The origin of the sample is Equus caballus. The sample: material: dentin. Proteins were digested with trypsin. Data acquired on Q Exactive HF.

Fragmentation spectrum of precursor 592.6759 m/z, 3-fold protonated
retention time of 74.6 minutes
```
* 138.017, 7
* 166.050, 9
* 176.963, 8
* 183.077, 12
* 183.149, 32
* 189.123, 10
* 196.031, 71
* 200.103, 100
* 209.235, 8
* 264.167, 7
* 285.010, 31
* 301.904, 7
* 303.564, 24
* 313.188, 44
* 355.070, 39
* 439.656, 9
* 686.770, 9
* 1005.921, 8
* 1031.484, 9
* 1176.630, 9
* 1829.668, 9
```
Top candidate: AQLVPLPVSVHVEFAVA (prob. 60%)
Assigned peaks: b2-NH3 = 183.077, y2 = 189.123, b2 = 200.103, b3 = 313.188